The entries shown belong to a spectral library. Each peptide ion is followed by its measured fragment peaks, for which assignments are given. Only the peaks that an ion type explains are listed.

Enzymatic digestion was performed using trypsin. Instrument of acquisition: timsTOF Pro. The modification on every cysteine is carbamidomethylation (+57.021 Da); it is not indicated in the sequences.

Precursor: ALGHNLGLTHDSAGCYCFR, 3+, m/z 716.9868
mass=498.760, height=228 b10-18^2
mass=565.284, height=515 b11^2
mass=606.328, height=363 b6
mass=608.800, height=857 b12^2
mass=635.318, height=228 b13-18^2
mass=636.741, height=618 y10^2
mass=645.267, height=329 y4
mass=655.614, height=999 y17^3
mass=663.349, height=769 b7
mass=687.264, height=513 y11^2
mass=711.314, height=848 p-17^3
mass=805.302, height=425 y5
mass=859.465, height=257 b9-18
mass=862.328, height=298 y6
mass=877.477, height=358 b9
mass=885.874, height=958 y15^2
mass=933.365, height=533 y7
mass=982.918, height=813 y17^2
mass=1020.381, height=333 y8
mass=1135.417, height=747 y9
Confidence: 0.99

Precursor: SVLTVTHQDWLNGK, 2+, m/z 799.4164
mass=266.123, height=153 internal HQ
mass=301.146, height=170 y3-17
mass=318.174, height=147 y3
mass=383.227, height=173 b4-18
mass=401.241, height=261 b4
mass=414.210, height=144 internal WLN
mass=414.236, height=152 y4-17
mass=431.261, height=355 y4
mass=482.292, height=663 b5-18
mass=490.720, height=181 y8-17^2
mass=549.766, height=322 y9^2
mass=583.341, height=237 b6-18
mass=600.302, height=476 y5-17
mass=617.336, height=329 y5
mass=649.824, height=629 y11^2
mass=706.368, height=256 y12^2
mass=732.359, height=325 y6
mass=755.899, height=205 y13^2
mass=790.908, height=703 p-17^2
mass=860.419, height=747 y7
mass=981.500, height=282 b9
mass=997.483, height=999 y8
mass=1098.519, height=558 y9
mass=1099.523, height=567 y9 13C
mass=1167.573, height=313 b10
mass=1280.632, height=224 y11-18
Confidence: 0.99